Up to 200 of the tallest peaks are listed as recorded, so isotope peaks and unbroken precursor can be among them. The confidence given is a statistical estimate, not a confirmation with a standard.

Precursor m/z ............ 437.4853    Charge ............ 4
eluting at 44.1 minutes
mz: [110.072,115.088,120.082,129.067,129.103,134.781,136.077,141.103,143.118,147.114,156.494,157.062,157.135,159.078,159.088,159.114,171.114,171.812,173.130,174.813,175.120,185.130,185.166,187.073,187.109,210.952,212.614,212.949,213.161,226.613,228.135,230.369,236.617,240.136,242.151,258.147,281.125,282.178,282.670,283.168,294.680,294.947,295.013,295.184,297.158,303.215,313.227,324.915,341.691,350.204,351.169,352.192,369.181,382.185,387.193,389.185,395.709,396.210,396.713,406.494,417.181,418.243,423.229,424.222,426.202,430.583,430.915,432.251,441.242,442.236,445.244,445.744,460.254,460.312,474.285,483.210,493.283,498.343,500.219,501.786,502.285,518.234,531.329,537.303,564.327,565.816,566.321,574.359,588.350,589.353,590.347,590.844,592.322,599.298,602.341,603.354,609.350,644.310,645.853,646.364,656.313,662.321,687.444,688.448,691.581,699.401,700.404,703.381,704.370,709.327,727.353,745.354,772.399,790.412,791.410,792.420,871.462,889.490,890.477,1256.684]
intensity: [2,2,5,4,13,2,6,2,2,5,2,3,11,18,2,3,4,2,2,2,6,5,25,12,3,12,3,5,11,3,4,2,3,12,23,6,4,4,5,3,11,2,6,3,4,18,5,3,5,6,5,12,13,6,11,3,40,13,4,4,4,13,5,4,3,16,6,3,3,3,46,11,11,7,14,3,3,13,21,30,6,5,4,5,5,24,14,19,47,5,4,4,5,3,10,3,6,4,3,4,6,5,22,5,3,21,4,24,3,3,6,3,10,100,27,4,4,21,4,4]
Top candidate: EKEMVGALVSDGLDRK
Confidence: confident
Runners-up: n/a
Modified residues: none
Elemental formula: C73H127N21O26S
Calculated monoisotopic mass: 1745.8982 Da
Matched intensity: 64%
Protein: Chromodomain-helicase-DNA-binding protein 3 (CHD3, Q12873)
Position in protein: 1973-1988
Observed mass: 1745.912 Da
Peak annotations:
int(GA)	129.067
y1-H2O	129.103
int(GL-CO)	143.118
y1	147.114
int(AL-CO)	157.135
int(VS-CO)	159.114
int(GL)	171.114
int(AL)	185.130
int(LV-CO)	185.166
int(VS)	187.109
int(LV)	213.161
int(VGA)	228.135
b2-H2O	240.136
int(GAL)	242.151
b2	258.147
y5²⁺	294.680
y5²⁺ isotope	295.184
y2	303.215
y6²⁺	352.192
b3-H2O	369.181
b3	387.193
y7²⁺	395.709
y7²⁺ isotope	396.210
y7²⁺ 2nd isotope	396.713
int(EMVG)	417.181
y3	418.243
y8²⁺	445.244
y8²⁺ isotope	445.744
b4-H2O	500.219
y9²⁺	501.786
y9²⁺ isotope	502.285
b4	518.234
y4	531.329
y10²⁺	537.303
y11²⁺	565.816
y11²⁺ isotope	566.321
y5	588.350
y5 isotope	589.353
b5-H2O	599.298
b6-H2O	656.313
y6	703.381
b7-H2O	727.353
b7	745.354
y7-H2O	772.399
y7	790.412
y7 isotope	791.410
y7 2nd isotope	792.420
y8-H2O	871.462
y8	889.490

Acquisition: Sampled organism(s): Homo sapiens. Protein digestion was performed with trypsin. The spectra were recorded with HCD fragmentation.